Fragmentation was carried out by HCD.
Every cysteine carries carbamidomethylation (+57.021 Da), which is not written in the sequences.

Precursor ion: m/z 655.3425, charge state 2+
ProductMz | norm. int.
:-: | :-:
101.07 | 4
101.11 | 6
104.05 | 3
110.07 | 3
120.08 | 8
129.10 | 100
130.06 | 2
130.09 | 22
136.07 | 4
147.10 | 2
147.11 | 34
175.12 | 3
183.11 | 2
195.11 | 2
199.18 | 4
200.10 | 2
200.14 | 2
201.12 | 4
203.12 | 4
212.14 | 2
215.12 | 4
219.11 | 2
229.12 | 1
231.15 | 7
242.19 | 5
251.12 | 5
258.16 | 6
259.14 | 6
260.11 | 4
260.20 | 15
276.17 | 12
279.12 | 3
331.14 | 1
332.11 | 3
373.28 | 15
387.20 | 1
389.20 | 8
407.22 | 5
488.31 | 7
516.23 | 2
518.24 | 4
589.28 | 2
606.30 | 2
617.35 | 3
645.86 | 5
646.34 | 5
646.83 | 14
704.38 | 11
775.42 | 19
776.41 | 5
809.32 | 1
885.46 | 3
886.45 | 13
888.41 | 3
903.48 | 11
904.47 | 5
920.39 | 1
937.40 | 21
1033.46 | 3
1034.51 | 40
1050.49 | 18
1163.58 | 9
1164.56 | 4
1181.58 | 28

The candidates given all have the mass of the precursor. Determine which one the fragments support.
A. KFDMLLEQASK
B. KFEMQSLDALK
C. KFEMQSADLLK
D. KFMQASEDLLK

(D)
Ion matches (b and y): 5 for A, 7 for B, 10 for C and 14 for D.

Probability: 0.99
Fragment ions:
immonium Q	101.07
a1	101.11
immonium M	104.05
immonium F	120.08
y1-H2O	129.10
y1-NH3	130.09
y1	147.11
QA internal	200.10
DL-CO internal	201.12
DL internal	229.12
y2-H2O	242.19
FM-CO internal	251.12
b2-H2O	258.16
b2-NH3	259.14
MQ internal	260.11
y2	260.20
b2	276.17
FM internal	279.12
MQA internal	331.14
SED internal	332.11
y3	373.28
b3-H2O	389.20
y4	488.31
b4-NH3	518.24
b5-NH3	589.28
b5	606.30
y5	617.35
prec-H2O^2+	646.34
prec-NH3^2+	646.83
y6	704.38
y7	775.42
y8-H2O	885.46
y8-NH3	886.45
y8	903.48
b8	937.40
b9-NH3	1033.46
y9	1034.51
b9	1050.49
y10-NH3	1164.56
y10	1181.58